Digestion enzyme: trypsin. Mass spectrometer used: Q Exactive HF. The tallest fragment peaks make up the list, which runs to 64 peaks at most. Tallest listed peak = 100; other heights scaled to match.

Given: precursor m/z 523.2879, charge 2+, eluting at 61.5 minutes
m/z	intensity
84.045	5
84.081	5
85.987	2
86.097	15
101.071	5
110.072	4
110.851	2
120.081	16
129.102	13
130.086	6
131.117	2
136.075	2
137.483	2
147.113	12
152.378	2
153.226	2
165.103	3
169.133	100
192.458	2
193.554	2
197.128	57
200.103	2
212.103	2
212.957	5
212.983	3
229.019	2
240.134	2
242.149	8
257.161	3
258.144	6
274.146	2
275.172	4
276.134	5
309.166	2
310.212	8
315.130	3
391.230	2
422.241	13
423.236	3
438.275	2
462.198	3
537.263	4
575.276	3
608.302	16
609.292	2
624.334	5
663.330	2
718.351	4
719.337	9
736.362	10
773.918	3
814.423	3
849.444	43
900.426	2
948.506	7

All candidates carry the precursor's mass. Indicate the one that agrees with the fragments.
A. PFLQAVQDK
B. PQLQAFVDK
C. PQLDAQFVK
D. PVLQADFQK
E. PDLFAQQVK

D = PVLQADFQK.

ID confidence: confident
Peak labels: 147.113 [y1] | 275.172 [y2] | 422.241 [y3] | 537.263 [y4] | 608.302 [y5] | 736.362 [y6] | 849.444 [y7] | 948.506 [y8] | 197.128 [b2] | 310.212 [b3] | 438.275 [b4] | 624.334 [b6] | 129.102 [y1-H2O] | 130.086 [y1-NH3] | 257.161 [y2-H2O] | 258.144 [y2-NH3] | 718.351 [y6-H2O] | 719.337 [y6-NH3] | 169.133 [a2] | 200.103 [int. QA] | 242.149 [int. LQ] | 276.134 [int. FQ] | 315.130 [int. QAD] | 462.198 [int. QADF] | 84.045 [immonium Q-NH3] | 84.081 [immonium K-NH3] | 86.097 [immonium L/I] | 101.071 [immonium Q] | 120.081 [immonium F]